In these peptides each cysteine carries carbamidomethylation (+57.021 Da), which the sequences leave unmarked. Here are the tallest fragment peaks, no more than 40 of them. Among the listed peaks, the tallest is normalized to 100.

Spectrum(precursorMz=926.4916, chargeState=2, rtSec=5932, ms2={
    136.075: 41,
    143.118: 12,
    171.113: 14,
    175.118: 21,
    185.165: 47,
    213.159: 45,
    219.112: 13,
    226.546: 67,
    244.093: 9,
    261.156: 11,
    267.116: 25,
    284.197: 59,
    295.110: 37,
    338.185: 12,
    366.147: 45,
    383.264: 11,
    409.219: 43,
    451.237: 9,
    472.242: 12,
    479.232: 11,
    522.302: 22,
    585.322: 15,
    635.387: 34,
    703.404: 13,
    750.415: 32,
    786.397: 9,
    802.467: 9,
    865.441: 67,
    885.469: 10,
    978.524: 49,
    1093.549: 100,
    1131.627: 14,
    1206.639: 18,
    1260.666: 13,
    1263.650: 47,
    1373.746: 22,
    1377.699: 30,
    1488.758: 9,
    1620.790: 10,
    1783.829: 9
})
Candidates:
- YMAILEDTLVTEIVNK (very strong, 99%)
Modifications: none | Chemical formula: C83H138N18O27S | Theoretical neutral mass: 1850.9700 Da | Precursor mass error: -0.7 ppm | Intensity explained: 24% | Bond coverage: 8 of 15 | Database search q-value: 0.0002 | Protein: 5'-nucleotidase/2',3'-cyclic phosphodiesterase-like hydrolase (Ferpe_1001, H9UC67) | Protein positions: 336-351
Peak labels: immonium Y at 136.075; y2 at 261.156; a2 at 267.116; b2 at 295.110; b3 at 366.147; a4 at 451.237; b4 at 479.232; y5-NH3 at 585.322; y6 at 703.404; y7 at 802.467; y10 at 1131.627; y11 at 1260.666; y12 at 1373.746

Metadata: The specimen is from Fervidobacterium pennivorans DSM 9078. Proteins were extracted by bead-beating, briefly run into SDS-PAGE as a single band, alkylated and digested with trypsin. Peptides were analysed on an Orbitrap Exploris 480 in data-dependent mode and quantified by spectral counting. Sample conditions: strain: DSM 9078; genome: CP003260. Digestion of the proteins employed trypsin. Mass spectrometer used: Orbitrap Exploris 480.